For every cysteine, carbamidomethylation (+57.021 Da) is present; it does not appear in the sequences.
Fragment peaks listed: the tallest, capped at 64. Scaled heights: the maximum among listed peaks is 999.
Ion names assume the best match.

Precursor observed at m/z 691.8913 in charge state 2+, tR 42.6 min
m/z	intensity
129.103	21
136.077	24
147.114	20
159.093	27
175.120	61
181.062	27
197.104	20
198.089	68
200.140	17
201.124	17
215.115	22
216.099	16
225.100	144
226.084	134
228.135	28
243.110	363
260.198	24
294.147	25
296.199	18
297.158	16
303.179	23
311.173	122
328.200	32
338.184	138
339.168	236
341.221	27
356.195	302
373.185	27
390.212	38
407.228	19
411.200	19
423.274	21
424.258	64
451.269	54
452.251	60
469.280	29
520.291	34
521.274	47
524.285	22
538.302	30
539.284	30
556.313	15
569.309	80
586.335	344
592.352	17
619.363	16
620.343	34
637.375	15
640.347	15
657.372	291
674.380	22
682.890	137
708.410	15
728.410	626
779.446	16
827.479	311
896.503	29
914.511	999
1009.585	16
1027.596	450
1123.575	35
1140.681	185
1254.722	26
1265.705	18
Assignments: y1 +R (175.120); y2 +Q (303.179); y3 +S (390.212); y5 +PV (586.335); y6 +A (657.372); y7 +A (728.410); y8 +V (827.479); y9 +S (914.511); y10 +L (1027.596); y11 +L (1140.681); y12 +N (1254.722); b2 +QN (243.110); b3 +L (356.195); b4 +L (469.280); b5 +S (556.313); y3-NH3 (373.185); y5-NH3 (569.309); y6-NH3 (640.347); y9-H2O (896.503); y10-H2O (1009.585); b2-H2O (225.100); b2-NH3 (226.084); b3-H2O (338.184); b3-NH3 (339.168); b4-H2O (451.269); b4-NH3 (452.251); b5-H2O (538.302); b5-NH3 (539.284); b6-H2O (637.375); b7-H2O (708.410); b8-H2O (779.446); a2 (215.115); a3 (328.200); precursor-H2O 2+ (682.890); internal-SQ-H2O (198.089); internal-NL-CO (200.140); internal-LS (201.124); internal-SQ (216.099); internal-NL (228.135); internal-NLL (341.221)
Best match: QNLLSVAAPVSQR (high)
Elemental formula: C59H103N19O19; Calculated monoisotopic mass: 1381.7678 Da; Bond coverage: 11 of 12; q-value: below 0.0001; Protein: Protein 4.1 homolog isoform X1 (LOC113494423, A0A7E5VJS5); Order not shown by the fragments: P9-V10

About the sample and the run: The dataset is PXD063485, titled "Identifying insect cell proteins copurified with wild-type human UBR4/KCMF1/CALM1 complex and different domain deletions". The sample material stems from Trichoplusia ni. The sample: strain: High Five cells; material: purified recombinant human UBR4/KCMF1/CALM1 complex with copurified insect proteins; extract: HisTrap affinity and size-exclusion purification. Digestion of the proteins employed trypsin. Run on Orbitrap Exploris 480, fragmented with HCD.